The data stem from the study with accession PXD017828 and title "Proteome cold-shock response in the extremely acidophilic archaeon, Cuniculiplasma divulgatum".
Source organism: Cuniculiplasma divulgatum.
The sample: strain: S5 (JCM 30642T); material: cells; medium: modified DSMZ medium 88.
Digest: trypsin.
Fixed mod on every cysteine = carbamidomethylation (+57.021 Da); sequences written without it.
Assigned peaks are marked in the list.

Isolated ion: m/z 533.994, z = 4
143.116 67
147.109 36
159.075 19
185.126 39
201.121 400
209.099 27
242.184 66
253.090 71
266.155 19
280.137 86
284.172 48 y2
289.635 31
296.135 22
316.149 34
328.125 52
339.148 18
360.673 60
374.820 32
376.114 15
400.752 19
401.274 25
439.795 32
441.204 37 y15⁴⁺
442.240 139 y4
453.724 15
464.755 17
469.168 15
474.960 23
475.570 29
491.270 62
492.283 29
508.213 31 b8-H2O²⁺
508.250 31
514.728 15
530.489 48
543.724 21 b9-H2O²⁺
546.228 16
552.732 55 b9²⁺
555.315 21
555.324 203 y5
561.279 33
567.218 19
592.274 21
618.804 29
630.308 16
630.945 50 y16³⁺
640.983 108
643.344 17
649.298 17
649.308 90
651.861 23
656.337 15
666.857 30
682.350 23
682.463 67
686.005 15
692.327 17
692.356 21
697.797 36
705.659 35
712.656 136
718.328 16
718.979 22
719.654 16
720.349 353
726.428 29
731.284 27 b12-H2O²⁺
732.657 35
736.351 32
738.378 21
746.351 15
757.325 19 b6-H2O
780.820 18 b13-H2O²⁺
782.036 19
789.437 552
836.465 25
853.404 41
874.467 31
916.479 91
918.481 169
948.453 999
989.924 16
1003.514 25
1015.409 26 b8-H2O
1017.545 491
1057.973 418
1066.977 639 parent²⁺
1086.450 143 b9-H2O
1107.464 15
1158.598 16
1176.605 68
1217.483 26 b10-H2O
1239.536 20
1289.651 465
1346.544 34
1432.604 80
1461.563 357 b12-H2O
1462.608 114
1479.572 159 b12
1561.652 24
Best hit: ELEEHHEEAMEDVLGTHK
P(correct): 90%
Mods: none
Elemental formula: C89H137N25O34S
Bonds covered: 7 of 17
Source protein: Transcriptional activator TenA (CPM_0792, A0A1N5U5B4)
Taxon: Cuniculiplasma divulgatum
Neutral mass: 2131.947 Da